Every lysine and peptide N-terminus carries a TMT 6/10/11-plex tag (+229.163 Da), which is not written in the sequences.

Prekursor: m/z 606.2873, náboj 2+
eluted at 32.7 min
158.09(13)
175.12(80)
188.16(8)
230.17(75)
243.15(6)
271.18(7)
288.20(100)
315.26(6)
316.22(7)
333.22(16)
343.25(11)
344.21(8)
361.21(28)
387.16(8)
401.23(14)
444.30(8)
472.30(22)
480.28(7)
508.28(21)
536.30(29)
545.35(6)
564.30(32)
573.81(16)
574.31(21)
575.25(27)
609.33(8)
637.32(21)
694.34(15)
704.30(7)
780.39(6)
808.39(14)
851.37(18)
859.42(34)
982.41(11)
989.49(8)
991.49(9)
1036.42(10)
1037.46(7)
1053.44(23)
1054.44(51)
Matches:
1. MFEGNNDR - almost certain
Cleavages seen: 6 of 7; Order not shown by the fragments: N6-D7
What each peak is:
175.12 → y1
575.25 → y5
704.30 → y6
851.37 → y7
361.21 → b1
508.28 → b2
637.32 → b3
694.34 → b4
808.39 → b5
1037.46 → b7
158.09 → y1-NH3
387.16 → y3-NH3
333.22 → a1
480.28 → a2
609.33 → a3
780.39 → a5
230.17 → tag ion

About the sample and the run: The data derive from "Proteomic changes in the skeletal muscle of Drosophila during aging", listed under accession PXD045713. The sample was taken from Drosophila melanogaster. Recorded for this sample: run type: fraction series; strain: w1118; material: thorax (skeletal muscle), male; mixed conditions: age 1 week and 8 weeks; fraction: 14. The enzyme used for digestion was trypsin. For these measurements the instrument was Orbitrap Fusion and fragmentation was done by HCD.